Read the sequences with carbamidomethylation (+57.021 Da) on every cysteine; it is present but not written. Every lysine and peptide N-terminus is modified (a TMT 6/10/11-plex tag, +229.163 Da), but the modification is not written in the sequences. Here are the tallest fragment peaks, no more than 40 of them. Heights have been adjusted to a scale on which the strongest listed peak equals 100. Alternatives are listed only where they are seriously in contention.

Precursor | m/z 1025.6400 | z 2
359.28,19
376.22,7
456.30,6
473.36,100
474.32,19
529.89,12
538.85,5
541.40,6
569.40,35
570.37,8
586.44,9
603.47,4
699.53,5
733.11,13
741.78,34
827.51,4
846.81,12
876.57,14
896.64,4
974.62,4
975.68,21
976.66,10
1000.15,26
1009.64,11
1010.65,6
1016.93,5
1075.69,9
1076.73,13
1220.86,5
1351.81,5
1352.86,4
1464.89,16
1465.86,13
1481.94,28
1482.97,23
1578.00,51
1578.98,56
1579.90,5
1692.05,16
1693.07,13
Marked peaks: 359.28 -> b1+, 376.22 -> y1+, 473.36 -> y2+, 474.32 -> y2+ isotope, 541.40 -> a3+, 569.40 -> b3+, 570.37 -> b3+ isotope, 586.44 -> y3+, 699.53 -> y4+, 741.78 -> y11++, 827.51 -> y5+, 846.81 -> y13++, 876.57 -> b6+, 974.62 -> y6+, 975.68 -> b7+, 976.66 -> b7+ isotope, 1075.69 -> y7+, 1076.73 -> b8+, 1351.81 -> b10+, 1352.86 -> b10+ isotope, 1464.89 -> b11+, 1465.86 -> b11+ isotope, 1481.94 -> y11+, 1482.97 -> y11+ isotope, 1578.00 -> b12+, 1578.98 -> b12+ isotope, 1692.05 -> y13+, 1693.07 -> y13+ isotope
Assignment: EPLPPIVTFQLIPK
P(correct): 0.99
Mods: only the fixed ones; Precursor error: +0.5 ppm; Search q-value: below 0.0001; Protein match: Neurogenic locus notch homolog protein 2 (NOTCH2, Q04721); Residues the ladder does not order: P2-L3, P4-I6

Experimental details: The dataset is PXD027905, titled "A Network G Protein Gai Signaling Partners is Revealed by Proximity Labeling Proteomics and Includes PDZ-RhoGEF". Organism: Homo sapiens. Protein cleavage by trypsin. Which instrument and fragmentation? Orbitrap Fusion and CID. Fragment m/z values are accurate only to about 0.5.